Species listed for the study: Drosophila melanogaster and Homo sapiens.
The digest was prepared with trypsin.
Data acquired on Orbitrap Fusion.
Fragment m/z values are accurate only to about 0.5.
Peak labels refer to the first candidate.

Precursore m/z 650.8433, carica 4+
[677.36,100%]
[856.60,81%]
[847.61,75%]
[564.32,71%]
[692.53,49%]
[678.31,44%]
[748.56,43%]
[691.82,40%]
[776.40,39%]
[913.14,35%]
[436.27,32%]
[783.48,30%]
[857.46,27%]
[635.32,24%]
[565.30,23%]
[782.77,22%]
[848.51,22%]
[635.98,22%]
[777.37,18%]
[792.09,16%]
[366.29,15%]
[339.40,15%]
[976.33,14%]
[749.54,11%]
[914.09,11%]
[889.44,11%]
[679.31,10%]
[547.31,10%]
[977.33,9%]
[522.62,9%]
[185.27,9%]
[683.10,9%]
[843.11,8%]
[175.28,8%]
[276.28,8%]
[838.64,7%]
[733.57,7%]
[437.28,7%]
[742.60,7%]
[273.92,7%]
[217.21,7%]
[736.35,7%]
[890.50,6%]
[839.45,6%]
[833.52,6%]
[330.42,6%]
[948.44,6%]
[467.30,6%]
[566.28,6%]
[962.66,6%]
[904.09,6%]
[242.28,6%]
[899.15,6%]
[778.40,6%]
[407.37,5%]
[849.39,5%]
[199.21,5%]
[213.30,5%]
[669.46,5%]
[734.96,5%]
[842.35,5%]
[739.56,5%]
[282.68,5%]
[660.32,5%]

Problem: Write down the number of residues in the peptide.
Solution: A total of 23 residues.

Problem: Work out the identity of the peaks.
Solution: {"175.28": "y1", "276.28": "y2", "436.27": "y3", "564.32": "y4", "677.36": "y5", "339.40": "y5^2", "776.40": "y6", "889.44": "y7", "366.29": "b3", "467.30": "b4", "976.33": "b9", "635.32": "b12^2", "691.82": "b13^2", "748.56": "b14^2", "792.09": "b15^2", "856.60": "b16^2", "913.14": "b17^2", "962.66": "b18^2", "547.31": "y4-NH3", "847.61": "b16-H2O^2", "437.28": "y3 13C", "565.30": "y4 13C", "678.31": "y5 13C", "777.37": "y6 13C", "890.50": "y7 13C", "977.33": "b9 13C"}

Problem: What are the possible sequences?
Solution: DIHTDTVGHPPVLISELVLQC[Carbamidomethyl]TR
Confidence: very high, 99%